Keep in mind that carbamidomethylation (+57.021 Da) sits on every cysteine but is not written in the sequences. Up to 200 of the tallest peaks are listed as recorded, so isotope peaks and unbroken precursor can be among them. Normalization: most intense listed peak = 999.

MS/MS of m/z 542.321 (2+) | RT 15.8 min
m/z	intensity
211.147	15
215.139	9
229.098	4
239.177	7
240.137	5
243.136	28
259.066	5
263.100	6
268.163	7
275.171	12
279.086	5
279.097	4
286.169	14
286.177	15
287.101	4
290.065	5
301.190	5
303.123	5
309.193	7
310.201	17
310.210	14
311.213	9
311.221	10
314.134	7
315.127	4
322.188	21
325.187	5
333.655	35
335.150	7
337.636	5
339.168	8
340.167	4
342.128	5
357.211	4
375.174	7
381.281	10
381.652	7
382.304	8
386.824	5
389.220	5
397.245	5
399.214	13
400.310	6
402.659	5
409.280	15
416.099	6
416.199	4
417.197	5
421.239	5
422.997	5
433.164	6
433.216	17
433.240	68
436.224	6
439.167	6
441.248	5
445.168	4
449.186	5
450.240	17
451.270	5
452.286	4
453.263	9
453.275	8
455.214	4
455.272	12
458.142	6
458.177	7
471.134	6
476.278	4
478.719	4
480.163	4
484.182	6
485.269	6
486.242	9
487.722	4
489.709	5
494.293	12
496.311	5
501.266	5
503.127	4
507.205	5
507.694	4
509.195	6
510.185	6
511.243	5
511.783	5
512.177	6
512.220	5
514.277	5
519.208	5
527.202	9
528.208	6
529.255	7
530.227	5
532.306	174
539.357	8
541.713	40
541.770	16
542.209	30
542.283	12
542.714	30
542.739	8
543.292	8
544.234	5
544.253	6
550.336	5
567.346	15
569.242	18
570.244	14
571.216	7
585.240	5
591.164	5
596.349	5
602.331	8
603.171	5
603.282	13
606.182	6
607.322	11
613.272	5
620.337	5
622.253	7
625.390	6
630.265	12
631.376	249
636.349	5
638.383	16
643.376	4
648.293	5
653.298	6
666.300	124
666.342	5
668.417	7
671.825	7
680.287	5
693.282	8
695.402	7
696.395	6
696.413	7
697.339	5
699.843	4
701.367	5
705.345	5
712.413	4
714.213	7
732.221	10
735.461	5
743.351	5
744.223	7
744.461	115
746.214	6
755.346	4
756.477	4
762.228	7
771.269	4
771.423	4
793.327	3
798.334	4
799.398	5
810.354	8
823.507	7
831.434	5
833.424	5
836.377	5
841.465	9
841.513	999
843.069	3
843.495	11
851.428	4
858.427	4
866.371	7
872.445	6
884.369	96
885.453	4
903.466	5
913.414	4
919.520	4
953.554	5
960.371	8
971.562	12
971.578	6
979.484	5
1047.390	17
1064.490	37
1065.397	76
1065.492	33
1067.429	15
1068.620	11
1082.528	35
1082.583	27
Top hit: LEPLVVSAAGK (confident, 99%)
Mods: none; Formula: C49H86N12O15; Calculated mass: 1082.6336 Da; Intensity explained: 51%; Bonds covered: 6 of 10; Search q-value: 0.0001; Source protein: Sodium ion-translocating decarboxylase, beta subunit (Amuc_0204, B2UM99); Protein positions: 220-230; Species: Akkermansia muciniphila; Precursor neutral mass: 1082.627 Da
Explained peaks: 215.139: a2 | 243.136: b2 | 268.163: int. VVS-H2O | 275.171: y3 | 286.177: int. VVS | 310.210: int. PLV | 357.211: int. VVSA | 409.280: int. PLVV | 433.240: y5 | 453.275: b4 | 496.311: int. PLVVS | 532.306: y6 | 567.346: int. PLVVSA | 631.376: y7 | 744.461: y8 | 823.507: y9-H2O | 841.513: y9 | 919.520: b10-H2O

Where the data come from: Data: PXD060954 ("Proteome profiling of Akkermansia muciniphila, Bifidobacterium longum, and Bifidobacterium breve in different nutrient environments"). Taxonomy: Akkermansia muciniphila ATCC BAA-835. The proteins underwent trypsin digestion. Source instrument: timsTOF Pro.